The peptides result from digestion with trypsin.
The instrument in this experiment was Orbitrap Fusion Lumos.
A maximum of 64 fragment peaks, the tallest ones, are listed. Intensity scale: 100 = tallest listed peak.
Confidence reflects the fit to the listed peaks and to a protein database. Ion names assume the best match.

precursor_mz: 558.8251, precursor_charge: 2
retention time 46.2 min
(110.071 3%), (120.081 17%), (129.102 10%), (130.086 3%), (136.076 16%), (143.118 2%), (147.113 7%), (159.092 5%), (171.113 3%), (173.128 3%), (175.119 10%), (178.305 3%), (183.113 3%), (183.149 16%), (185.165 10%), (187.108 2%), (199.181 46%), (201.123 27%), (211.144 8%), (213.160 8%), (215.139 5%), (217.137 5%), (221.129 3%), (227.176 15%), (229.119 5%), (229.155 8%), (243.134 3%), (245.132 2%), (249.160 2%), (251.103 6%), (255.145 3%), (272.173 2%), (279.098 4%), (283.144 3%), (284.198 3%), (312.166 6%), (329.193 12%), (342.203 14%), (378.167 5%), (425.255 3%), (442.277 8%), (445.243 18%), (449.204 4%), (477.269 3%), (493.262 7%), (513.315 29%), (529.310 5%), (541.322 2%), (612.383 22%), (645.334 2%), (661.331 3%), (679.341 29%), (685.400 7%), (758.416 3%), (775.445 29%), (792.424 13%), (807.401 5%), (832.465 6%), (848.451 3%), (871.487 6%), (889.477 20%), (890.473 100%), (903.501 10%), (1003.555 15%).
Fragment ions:
175.119 → y1
272.173 → y2
329.193 → y3
442.277 → y4
513.315 → y5
612.383 → y6
775.445 → y7
890.473 → y8
1003.555 → y9
227.176 → b2
342.203 → b3
255.145 → y2-NH3
312.166 → y3-NH3
425.255 → y4-NH3
758.416 → y7-NH3
199.181 → a2
143.118 → internal-VA-CO
171.113 → internal-VA
201.123 → internal-LD-CO
229.119 → internal-LD
251.103 → internal-DY-CO
279.098 → internal-DY
284.198 → internal-VAI
378.167 → internal-DYV
449.204 → internal-DYVA
136.076 → imm Y
Candidate peptides: {"LLDYVAIGPR": "99%"}
Modified residues: none; Backbone bonds with an ion: 9 of 9; Precursor neutral mass: 1115.636 Da; Order taken from the database: none